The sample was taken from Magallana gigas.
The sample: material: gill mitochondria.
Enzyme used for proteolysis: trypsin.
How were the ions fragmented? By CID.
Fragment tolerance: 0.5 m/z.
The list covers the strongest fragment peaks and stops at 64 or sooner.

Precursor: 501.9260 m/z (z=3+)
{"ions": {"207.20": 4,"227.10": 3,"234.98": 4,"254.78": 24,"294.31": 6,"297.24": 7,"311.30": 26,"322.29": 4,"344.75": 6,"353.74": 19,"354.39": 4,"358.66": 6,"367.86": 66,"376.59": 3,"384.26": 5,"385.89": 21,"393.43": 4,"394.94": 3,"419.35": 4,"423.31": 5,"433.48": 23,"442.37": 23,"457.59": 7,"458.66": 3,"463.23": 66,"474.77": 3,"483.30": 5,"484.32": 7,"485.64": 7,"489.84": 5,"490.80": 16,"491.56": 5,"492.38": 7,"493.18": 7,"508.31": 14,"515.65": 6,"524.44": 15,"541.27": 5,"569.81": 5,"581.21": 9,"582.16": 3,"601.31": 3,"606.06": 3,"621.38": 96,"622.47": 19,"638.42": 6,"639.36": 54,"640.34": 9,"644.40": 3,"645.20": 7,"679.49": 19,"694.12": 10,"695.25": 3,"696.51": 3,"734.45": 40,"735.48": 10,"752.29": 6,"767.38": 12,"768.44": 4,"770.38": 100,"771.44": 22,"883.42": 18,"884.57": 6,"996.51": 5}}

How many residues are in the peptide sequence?
12 amino acid residues.

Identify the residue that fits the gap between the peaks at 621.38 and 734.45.
Delta = 113.07; match: leucine or isoleucine (L/I) (residue mass 113.08).

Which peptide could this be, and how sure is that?
#1 RHVDILMDTFEK - high, 99%

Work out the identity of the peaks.
254.78 b(4)^2, 294.31 b(2), 311.30 b(5)^2, 367.86 b(6)^2, 385.89 y(6)^2, 423.31 y(3), 433.48 b(7)^2 or y(7)-H2O^2, 442.37 y(7)^2, 490.80 b(8)^2, 508.31 b(4), 524.44 y(4), 541.27 b(9)^2, 621.38 b(5), 622.47 b(5) 13C, 639.36 y(5), 640.34 y(5) 13C, 679.49 b(11)^2, 734.45 b(6), 735.48 b(6) 13C, 770.38 y(6), 771.44 y(6) 13C, 883.42 y(7), 884.57 y(7) 13C, 996.51 y(8)

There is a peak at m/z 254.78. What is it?
The ion b(4)^2 accounts for m/z 254.78: the first 4 residues (RHVD), charge 2+.

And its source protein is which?
(S)-3-amino-2-methylpropionate transaminase (CGI_10025808, K1QXS3), residues 425 to 436; number of other genes with the same peptide: 1.

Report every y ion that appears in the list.
y3, y4, y5, y6, y7 and y8.